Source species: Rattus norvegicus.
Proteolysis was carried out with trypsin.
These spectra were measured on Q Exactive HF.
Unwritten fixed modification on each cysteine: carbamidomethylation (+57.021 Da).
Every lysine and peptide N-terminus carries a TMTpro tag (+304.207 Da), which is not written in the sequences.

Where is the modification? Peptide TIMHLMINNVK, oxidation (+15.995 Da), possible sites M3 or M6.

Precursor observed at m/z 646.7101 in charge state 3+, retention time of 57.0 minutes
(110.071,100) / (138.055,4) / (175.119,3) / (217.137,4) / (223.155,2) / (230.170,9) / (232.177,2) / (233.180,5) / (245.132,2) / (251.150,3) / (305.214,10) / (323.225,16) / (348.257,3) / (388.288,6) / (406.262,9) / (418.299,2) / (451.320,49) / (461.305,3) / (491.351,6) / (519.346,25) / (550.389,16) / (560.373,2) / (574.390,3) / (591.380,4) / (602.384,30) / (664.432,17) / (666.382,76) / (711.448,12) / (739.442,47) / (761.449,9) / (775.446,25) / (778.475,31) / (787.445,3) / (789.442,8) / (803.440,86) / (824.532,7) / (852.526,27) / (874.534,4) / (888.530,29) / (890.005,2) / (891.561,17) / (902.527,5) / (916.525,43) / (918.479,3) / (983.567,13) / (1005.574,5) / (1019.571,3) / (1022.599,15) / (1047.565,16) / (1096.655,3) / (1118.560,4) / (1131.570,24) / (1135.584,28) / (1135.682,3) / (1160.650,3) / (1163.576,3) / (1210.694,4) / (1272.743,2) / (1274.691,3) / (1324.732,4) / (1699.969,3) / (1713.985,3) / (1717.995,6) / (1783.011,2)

Answer: M3 (TIM[+15.9949]HLMINNVK). Take b3 at 666.382, b4 at 803.440 and b5 at 916.525: this evidence fits M3 and not M6.

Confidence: 0.99
Ions assigned: 451.320 y1 +K, 550.389 y2 +V, 664.432 y3 +N, 778.475 y4 +N, 891.561 y5 +I, 1022.599 y6 +M, 1135.682 y7 +L, 1272.743 y8 +H, 406.262 b1 +T, 519.346 b2 +I, 666.382 b3 +M[+15.9949], 803.440 b4 +H, 916.525 b5 +L, 1047.565 b6 +M, 1160.650 b7 +I, 1274.691 b8 +N, 761.449 y4-NH3, 874.534 y5-NH3, 1005.574 y6-NH3, 602.384 b3-CH4SO, 739.442 b4-CH4SO, 852.526 b5-CH4SO, 983.567 b6-CH4SO, 1096.655 b7-CH4SO, 1210.694 b8-CH4SO, 1324.732 b9-CH4SO, 491.351 a2, 775.446 a4, 888.530 a5, 1019.571 a6, 217.137 internal LM-CO, 223.155 internal HL-CO, 245.132 internal LM, 251.150 internal HL, 110.071 immonium H, 305.214 whole tag